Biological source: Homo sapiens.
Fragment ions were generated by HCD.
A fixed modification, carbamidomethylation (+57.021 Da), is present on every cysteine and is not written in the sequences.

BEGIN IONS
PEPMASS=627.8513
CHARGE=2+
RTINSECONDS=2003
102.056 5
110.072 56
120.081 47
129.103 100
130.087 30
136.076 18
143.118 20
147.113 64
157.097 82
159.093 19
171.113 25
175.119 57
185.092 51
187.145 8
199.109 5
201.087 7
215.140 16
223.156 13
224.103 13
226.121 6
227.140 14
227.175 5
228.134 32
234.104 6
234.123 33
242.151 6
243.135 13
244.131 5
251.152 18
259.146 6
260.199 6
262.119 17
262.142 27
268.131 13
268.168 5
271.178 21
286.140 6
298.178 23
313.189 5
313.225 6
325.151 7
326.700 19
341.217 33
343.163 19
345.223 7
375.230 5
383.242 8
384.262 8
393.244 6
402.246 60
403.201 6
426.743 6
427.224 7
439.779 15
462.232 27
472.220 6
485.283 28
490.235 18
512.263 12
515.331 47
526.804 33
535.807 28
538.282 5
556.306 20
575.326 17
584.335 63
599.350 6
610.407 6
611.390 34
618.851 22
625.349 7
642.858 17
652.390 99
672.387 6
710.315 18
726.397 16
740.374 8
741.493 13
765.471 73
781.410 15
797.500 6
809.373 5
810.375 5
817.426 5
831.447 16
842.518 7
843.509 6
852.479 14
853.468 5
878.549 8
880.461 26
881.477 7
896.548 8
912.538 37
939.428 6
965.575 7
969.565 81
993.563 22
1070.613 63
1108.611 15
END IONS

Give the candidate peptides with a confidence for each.
SPTGFLHLGGLR
Probability correct: 99%

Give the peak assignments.
175.119  y_1+
345.223  y_3+
402.246  y_4+
515.331  y_5+
652.390  y_6+
326.700  y_6++
765.471  y_7+
383.242  y_7++
912.538  y_8+
969.565  y_9+
485.283  y_9++
1070.613  y_10+
535.807  y_10++
584.335  y_11++
185.092  b_2+
286.140  b_3+
343.163  b_4+
490.235  b_5+
740.374  b_7+
853.468  b_8+
427.224  b_8++
271.178  y_2-NH3+
526.804  y_10-H2O++
575.326  y_11-H2O++
268.131  b_3-H2O+
325.151  b_4-H2O+
472.220  b_5-H2O+
157.097  a_2+
462.232  a_5+
618.851  parent-H2O++
143.118  internal LG-CO
171.113  internal LG
199.109  internal PT
223.156  internal LH-CO
228.134  internal LGG
251.152  internal LH
341.217  internal LGGL
403.201  internal PTGF
110.072  Imm-H
120.081  Imm-F

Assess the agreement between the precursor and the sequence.
Against the calculated m/z of 627.8513, the error is 0.0 ppm.

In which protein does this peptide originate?
Nondiscriminating glutamyl-tRNA synthetase EARS2, mitochondrial (EARS2, Q5JPH6), residues 44 to 55.